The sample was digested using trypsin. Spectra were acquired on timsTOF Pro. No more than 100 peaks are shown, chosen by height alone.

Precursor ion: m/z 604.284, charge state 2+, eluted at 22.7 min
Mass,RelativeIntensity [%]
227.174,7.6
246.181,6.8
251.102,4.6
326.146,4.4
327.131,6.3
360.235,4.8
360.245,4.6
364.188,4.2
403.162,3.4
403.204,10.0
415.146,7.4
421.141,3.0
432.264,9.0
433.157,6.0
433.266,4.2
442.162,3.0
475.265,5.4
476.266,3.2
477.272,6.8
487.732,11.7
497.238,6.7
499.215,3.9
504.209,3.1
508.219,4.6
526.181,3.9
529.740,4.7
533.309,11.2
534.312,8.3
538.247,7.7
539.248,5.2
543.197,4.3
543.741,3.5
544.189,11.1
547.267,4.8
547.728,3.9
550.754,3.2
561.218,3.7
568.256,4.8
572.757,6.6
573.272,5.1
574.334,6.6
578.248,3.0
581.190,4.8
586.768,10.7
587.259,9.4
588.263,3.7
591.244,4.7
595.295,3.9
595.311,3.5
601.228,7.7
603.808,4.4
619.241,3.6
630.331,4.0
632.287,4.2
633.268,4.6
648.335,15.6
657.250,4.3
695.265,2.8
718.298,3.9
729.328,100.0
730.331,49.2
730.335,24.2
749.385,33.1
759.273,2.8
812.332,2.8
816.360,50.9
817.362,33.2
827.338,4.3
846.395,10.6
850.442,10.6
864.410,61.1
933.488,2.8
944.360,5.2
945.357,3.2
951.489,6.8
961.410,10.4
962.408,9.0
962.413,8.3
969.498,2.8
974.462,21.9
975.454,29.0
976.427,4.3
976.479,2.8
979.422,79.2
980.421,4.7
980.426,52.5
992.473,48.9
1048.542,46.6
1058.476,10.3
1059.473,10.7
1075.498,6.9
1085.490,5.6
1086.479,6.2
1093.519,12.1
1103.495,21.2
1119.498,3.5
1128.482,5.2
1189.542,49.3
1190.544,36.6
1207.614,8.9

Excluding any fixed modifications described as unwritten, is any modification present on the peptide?
No, nothing to report.

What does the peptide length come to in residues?
The peptide is 10 residues long.

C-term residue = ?
Lysine, i.e. K.

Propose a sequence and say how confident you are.
NTQDTDTWVK, 99%

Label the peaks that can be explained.
246.181: y2 +VK
432.264: y3 +W
533.309: y4 +T
648.335: y5 +D
749.385: y6 +T
864.410: y7 +D
992.473: y8 +Q
1093.519: y9 +T
547.267: y9++
630.331: y5-H2O
846.395: y7-H2O
974.462: y8-H2O
975.454: y8-NH3
487.732: y8-H2O++
1075.498: y9-H2O
326.146: b3-H2O
327.131: b3-NH3
442.162: b4-NH3
543.197: b5-NH3
657.250: b6-H2O
759.273: b7-NH3
944.360: b8-H2O
403.162: int DTW
433.157: int DTDT
504.209: int TDTW
433.266: y3 iso1
534.312: y4 iso1
945.357: b8-H2O iso1
Likely interfering peptide: LIYSPNDNNR, charge 2, m/z 603.30; its peaks: b2 227.174, y3 403.204, b4 477.272, y6 729.328, y7 816.360, y8 979.422